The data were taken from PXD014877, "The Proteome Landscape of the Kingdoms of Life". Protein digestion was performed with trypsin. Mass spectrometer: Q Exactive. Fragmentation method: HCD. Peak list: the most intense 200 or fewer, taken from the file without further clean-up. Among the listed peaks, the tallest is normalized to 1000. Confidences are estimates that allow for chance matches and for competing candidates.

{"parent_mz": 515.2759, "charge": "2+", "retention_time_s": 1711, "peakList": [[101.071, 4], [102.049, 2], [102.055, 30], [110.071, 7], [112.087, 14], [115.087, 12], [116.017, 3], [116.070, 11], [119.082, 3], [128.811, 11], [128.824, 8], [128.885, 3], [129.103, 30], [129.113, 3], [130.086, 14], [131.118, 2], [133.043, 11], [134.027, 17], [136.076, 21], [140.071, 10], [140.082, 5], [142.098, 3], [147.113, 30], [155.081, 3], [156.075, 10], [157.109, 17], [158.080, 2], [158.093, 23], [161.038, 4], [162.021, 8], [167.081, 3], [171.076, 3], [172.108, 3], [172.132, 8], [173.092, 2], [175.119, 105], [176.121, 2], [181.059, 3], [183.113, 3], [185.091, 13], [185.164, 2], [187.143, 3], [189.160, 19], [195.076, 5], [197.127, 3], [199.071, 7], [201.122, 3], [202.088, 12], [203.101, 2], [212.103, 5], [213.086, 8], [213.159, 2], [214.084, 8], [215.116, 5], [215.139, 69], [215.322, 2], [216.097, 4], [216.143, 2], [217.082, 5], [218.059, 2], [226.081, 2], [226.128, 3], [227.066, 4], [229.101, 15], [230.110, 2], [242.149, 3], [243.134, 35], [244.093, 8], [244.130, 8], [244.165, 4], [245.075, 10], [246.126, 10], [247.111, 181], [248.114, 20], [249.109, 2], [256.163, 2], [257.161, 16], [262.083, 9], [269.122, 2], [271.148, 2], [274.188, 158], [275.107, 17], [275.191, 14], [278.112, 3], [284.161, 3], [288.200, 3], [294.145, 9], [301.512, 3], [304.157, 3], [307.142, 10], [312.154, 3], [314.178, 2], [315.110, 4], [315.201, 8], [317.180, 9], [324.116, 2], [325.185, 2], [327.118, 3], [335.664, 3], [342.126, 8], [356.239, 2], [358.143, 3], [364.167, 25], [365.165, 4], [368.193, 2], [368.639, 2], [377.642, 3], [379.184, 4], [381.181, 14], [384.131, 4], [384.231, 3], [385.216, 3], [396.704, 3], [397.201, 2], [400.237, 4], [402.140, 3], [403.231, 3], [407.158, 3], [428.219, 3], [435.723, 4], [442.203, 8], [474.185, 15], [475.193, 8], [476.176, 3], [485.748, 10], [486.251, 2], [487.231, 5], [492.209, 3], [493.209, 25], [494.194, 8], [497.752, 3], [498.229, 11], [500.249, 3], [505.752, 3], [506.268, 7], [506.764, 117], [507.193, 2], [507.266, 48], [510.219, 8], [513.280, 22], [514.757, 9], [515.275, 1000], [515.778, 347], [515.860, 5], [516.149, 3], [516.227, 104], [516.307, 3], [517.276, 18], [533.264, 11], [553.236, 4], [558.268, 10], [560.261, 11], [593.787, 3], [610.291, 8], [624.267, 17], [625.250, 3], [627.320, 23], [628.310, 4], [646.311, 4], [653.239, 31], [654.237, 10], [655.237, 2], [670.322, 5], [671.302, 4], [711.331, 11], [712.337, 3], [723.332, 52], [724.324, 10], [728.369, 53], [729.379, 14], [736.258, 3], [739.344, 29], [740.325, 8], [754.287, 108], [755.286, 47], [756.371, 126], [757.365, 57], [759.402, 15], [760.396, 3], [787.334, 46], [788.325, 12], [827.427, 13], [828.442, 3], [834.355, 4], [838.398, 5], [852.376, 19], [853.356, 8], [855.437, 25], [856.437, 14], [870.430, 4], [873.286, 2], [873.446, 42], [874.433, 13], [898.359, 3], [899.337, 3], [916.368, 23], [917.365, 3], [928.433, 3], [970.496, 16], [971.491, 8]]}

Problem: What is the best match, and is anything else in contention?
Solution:
1) RNLENEVR (confidence 0.99)

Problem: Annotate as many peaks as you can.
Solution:
102.055 imm(E)
112.087 imm(R-NH3)
129.113 a1
157.109 y1-H2O
158.093 y1-NH3
175.119 y1
176.121 y1 M+1
257.161 y2-NH3
271.148 b2
274.188 y2
275.191 y2 M+1
356.239 a3
384.231 b3
385.216 y3-H2O
403.231 y3
428.219 b7++
500.249 y4-NH3
506.268 p-H2O++
506.764 p-NH3++
507.266 p-NH3++ M+1
513.280 b4
515.275 p++
515.778 p++ M+1
517.276 y4
610.291 b5-NH3
627.320 b5
628.310 y5-H2O
646.311 y5
728.369 a6
729.379 a6 M+1
739.344 b6-NH3
756.371 b6
759.402 y6
838.398 b7-NH3
855.437 b7
856.437 b7 M+1
873.446 y7

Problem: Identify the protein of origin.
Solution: Lamin-A (LMNA, P13648, Gallus gallus), residues 155 to 162.

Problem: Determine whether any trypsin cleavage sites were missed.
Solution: Missed cleavage count: 1; located after R1.

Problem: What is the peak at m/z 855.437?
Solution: The m/z 855.437 peak is b7, meaning the first 7 residues (RNLENEV), charge 1+.

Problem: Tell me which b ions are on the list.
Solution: b2, b3, b4, b5, b6 and b7.